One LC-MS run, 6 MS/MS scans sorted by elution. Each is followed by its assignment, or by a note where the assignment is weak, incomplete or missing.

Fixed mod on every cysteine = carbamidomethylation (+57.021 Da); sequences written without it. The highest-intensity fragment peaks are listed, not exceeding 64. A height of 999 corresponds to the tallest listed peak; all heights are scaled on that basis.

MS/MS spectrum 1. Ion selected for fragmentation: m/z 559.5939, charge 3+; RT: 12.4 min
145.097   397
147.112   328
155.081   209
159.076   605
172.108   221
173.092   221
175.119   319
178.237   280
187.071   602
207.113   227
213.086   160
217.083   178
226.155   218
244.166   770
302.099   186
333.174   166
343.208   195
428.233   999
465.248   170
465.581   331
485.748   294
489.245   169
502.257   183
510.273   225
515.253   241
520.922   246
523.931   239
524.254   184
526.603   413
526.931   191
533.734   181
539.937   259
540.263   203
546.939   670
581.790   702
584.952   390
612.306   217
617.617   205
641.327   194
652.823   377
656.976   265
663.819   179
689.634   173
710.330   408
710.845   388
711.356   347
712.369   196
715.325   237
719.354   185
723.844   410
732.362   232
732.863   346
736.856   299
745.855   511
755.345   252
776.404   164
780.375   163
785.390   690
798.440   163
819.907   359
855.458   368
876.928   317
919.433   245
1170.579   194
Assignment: DAADGEAKAEEKEADK - strong
Fragment ions:
147.112  y1 +K
333.174  y3 +AD
719.354  y6 +EKE
919.433  y8 +AE
652.823  y12^2
710.330  y13^2 +D
745.855  y14^2 +A
187.071  b2 +DA
159.076  a2

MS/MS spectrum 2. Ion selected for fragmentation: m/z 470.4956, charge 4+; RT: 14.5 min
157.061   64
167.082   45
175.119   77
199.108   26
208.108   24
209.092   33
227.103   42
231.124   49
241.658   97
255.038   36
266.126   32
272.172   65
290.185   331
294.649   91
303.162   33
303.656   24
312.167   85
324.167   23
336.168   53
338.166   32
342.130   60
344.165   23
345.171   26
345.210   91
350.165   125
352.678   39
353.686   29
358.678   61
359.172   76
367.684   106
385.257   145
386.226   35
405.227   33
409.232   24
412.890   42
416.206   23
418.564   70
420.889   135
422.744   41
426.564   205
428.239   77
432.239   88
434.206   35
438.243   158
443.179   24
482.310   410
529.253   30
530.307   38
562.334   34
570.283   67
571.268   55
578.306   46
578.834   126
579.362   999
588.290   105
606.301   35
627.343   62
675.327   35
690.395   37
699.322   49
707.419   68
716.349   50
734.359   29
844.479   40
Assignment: ERLPELAM(+15.99)SPCPPLPR - weak or ERLPELAM(+15.99)SPPCPLPR - very weak
Fragment ions, assuming the first:
175.119  y1 +R
272.172  y2 +P
385.257  y3 +L
482.310  y4 +P
241.658  y4^2
579.362  y5 +P
290.185  y5^2
405.227  b7^2
562.334  y5-NH3
199.108  internal PE-CO
209.092  internal PE-H2O
227.103  internal PE

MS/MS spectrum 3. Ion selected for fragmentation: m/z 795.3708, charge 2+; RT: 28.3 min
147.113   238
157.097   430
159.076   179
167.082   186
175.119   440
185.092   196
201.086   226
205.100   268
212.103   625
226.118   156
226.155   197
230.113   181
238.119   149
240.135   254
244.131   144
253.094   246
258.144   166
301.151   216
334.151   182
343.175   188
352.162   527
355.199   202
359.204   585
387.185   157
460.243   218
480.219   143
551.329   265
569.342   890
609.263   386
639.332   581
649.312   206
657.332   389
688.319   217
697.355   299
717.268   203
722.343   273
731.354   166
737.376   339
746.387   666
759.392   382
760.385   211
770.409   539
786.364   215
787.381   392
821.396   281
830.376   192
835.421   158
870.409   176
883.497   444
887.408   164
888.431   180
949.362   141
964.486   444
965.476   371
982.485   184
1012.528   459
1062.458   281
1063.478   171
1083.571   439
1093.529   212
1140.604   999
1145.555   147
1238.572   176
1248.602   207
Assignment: VDHGAEIITQS(+79.97)PSR - strong or VDHGAEIIT(+79.97)QSPSR - very weak
Fragment ions, assuming the first:
175.119  y1 +R
359.204  y3 +PS
1238.572  y11
688.319  y12^2 +H
352.162  b3 +VDH
480.219  b5 +GA
609.263  b6 +E
722.343  b7 +I
835.421  b8 +I
657.332  y6-H3PO4
770.409  y7-H3PO4
883.497  y8-H3PO4
1012.528  y9-H3PO4
1083.571  y10-H3PO4
1140.604  y11-H3PO4
639.332  y12-H3PO4^2
334.151  b3-H2O
746.387  prec-H3PO4^2
786.364  prec-H2O^2
157.097  internal PS-CO
167.082  internal PS-H2O
185.092  internal PS
201.086  internal AE
212.103  internal TQ-H2O
230.113  internal TQ
253.094  internal DH

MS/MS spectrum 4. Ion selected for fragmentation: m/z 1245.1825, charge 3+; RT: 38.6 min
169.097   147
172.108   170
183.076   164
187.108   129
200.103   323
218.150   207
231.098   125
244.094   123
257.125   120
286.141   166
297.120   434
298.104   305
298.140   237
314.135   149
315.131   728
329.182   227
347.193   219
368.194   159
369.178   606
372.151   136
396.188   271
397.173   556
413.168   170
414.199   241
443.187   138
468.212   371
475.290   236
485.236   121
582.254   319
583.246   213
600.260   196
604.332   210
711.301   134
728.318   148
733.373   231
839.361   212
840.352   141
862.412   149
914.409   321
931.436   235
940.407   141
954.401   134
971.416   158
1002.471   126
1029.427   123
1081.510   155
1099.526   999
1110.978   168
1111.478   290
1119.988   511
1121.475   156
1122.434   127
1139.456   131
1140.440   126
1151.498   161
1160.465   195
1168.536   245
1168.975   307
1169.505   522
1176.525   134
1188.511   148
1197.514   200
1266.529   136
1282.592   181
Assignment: QADVADQQTTELPAENGETENQS(+79.97)PAS(+79.97)EEEKEAK - strong
Fragment ions:
218.150  y2 +AK
347.193  y3 +E
475.290  y4 +K
604.332  y5 +E
733.373  y6 +E
862.412  y7 +E
1029.427  y8 +S(+79.97)
1197.514  y10 +PA
200.103  b2 +QA
315.131  b3 +D
414.199  b4 +V
485.236  b5 +A
600.260  b6 +D
728.318  b7 +Q
329.182  y3-H2O
931.436  y8-H3PO4
1002.471  y9-H3PO4
1099.526  y10-H3PO4
1266.529  y11-H3PO4
183.076  b2-NH3
297.120  b3-H2O
298.104  b3-NH3
396.188  b4-H2O
397.173  b4-NH3
468.212  b5-NH3
582.254  b6-H2O
583.246  b6-NH3
711.301  b7-NH3
839.361  b8-NH3
940.407  b9-NH3
1169.505  b11-H2O
1282.592  b12-H2O
172.108  a2
169.097  internal PA
231.098  internal TE
244.094  internal DQ
257.125  internal QQ
286.141  internal ADV
298.140  internal PAE
372.151  internal DQQ
443.187  internal ADQQ

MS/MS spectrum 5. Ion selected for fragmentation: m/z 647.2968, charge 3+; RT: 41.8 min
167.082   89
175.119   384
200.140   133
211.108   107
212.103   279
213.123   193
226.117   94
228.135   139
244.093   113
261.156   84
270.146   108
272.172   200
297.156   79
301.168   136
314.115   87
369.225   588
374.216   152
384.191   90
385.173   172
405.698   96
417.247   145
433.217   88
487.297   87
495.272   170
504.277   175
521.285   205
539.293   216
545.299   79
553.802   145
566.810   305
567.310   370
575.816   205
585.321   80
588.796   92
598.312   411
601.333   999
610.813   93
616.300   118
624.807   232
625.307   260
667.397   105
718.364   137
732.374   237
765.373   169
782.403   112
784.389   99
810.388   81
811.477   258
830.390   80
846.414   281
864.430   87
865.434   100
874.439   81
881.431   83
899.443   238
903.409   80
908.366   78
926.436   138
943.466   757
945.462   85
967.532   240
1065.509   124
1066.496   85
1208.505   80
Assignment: AKEVS(+79.97)PM(+15.99)SAPNMPSIER - strong
Fragment ions:
175.119  y1 +R
417.247  y3 +IE
504.277  y4 +S
601.333  y5 +P
301.168  y5^2
732.374  y6 +M
846.414  y7 +N
943.466  y8 +P
200.140  b2 +AK
1208.505  b11
926.436  y8-NH3
908.366  b8-H2O

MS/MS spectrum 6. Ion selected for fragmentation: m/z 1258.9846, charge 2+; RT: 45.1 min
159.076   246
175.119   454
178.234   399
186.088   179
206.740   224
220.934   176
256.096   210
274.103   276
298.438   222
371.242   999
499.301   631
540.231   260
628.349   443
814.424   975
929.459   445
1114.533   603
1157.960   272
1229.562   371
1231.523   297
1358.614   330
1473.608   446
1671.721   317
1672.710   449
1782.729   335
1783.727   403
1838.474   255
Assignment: SADCSVQT(+79.97)DDEDNADWEQPVR - moderate or SADCS(+79.97)VQTDDEDNADWEQPVR - very weak
Fragment ions, assuming the first:
175.119  y1 +R
371.242  y3 +PV
499.301  y4 +Q
628.349  y5 +E
814.424  y6 +W
929.459  y7 +D
1114.533  y9 +NA
1229.562  y10 +D
1358.614  y11 +E
1473.608  y12 +D
159.076  b2 +SA
274.103  b3 +D
1671.721  y14-H3PO4
256.096  b3-H2O
186.088  internal NA

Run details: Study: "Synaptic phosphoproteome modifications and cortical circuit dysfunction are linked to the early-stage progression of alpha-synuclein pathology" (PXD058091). This one is from Mus musculus. The sample: strain: C57; material: sensorimotor cortex homogenate; treatment: monomeric alpha-synuclein (control); time: 3 months post-injection; extract: phosphopeptide enrichment (PolyMAC). Protease used: trypsin. MS2 spectra: HCD, acquired on Orbitrap Fusion Lumos.